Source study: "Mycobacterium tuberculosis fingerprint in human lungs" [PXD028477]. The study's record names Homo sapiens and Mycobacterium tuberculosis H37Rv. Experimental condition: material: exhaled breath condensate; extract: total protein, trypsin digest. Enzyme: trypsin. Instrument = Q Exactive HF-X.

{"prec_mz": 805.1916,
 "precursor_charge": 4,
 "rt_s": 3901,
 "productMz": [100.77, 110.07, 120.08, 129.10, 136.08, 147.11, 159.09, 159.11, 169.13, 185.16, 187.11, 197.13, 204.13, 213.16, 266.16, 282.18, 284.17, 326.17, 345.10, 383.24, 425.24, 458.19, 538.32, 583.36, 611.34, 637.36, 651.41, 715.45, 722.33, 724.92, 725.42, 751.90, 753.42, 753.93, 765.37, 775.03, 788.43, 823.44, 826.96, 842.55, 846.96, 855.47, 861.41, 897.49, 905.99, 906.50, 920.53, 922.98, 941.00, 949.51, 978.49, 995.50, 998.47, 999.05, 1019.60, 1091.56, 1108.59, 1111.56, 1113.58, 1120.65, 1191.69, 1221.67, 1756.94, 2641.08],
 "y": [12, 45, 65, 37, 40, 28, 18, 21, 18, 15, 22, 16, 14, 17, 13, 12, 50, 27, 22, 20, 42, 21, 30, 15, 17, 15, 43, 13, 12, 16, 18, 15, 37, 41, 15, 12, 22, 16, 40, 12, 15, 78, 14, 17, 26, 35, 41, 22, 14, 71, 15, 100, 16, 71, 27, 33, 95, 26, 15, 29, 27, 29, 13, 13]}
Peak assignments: y1 = 147.11, y2 = 284.17, y3 = 383.24, y5 = 583.36, y8 = 920.53, y9 = 1019.60, y10 = 1120.65, y11 = 1191.69, y14^2+ = 724.92, y15^2+ = 753.42, y16^2+ = 826.96, y17^2+ = 855.47, y18^2+ = 905.99, y19^2+ = 949.51, y20^2+ = 999.05, b2 = 197.13, b3 = 326.17, b4 = 425.24, b5 = 538.32, b6 = 651.41, b9 = 995.50, b10 = 1108.59, b11 = 1221.67, y1-H2O = 129.10, y2-H2O = 266.16, y17-NH3^2+ = 846.96, y18-NH3^2+ = 897.49, y19-NH3^2+ = 941.00, b9-NH3 = 978.49, b10-NH3 = 1091.56, a2 = 169.13, int. VS-CO = 159.11, int. VL-CO = 185.16, int. VS = 187.11, int. VL = 213.16, int. NDD = 345.10, int. LNDD = 458.19, imm(H) = 110.07, imm(F) = 120.08, y14^2+ isotope = 725.42, y15^2+ isotope = 753.93, y18^2+ isotope = 906.50
Potential peptides: {"PVEVLLNDDLIVSTGFGSGLATVHVTTVVHK": "99%"}
Mods: none; Formula: C145H237N37O45; Monoisotopic mass: 3216.7394 Da; Mass error: -0.7 ppm; Cleavages seen: 22 of 30; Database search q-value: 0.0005; Observed mass: 3216.737 Da